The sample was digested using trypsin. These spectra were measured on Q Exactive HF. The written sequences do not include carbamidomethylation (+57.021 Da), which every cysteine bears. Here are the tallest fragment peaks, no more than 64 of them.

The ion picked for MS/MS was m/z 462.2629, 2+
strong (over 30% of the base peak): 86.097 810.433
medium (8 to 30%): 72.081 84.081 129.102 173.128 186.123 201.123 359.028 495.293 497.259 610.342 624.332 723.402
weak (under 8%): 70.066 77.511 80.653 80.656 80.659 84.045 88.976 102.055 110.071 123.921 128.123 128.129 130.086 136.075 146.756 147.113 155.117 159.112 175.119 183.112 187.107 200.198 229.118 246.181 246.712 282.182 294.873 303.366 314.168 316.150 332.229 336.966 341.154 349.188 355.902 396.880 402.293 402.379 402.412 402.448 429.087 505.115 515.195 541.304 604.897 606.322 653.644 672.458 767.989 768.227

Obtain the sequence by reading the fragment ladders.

The precursor m/z of 462.2629 at charge 2+ translates to a neutral mass of 922.511 Da.

From a start of water plus a proton (19.018), the y ions read from the C-terminal end:
y1 147.113: +128.095 = K
y3 332.229: +185.116 = a mass that would fit G + K
y4 495.293: +163.064 = Y
y5 624.332: +129.039 = E
y6 723.402: +99.070 = V
y7 810.433: +87.031 = S
From the final y ion to the full peptide (MH+): 113.09 = L/I

Putting the steps together: LSVEY{185.116}K. This is not a full sequence. L = Leu or Ile.

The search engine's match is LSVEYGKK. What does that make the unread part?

GK accounts for the 185.116 gap (calc. 185.116).
The peptide's calculated mass is 922.512 Da.

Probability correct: 99%
Peak assignments: [(72.081, "immonium V"), (84.045, "immonium E-H2O"), (84.081, "immonium K-NH3"), (86.097, "immonium L/I"), (102.055, "immonium E"), (129.102, "y1-H2O"), (130.086, "y1-NH3"), (136.075, "immonium Y"), (147.113, "y1"), (159.112, "internal SV-CO"), (173.128, "a2"), (183.112, "b2-H2O"), (186.123, "internal GK"), (187.107, "internal SV"), (201.123, "b2"), (229.118, "internal VE"), (282.182, "b3-H2O"), (316.150, "internal SVE"), (332.229, "y3"), (349.188, "internal YGK"), (495.293, "y4"), (606.322, "y5-H2O"), (624.332, "y5"), (723.402, "y6"), (810.433, "y7")]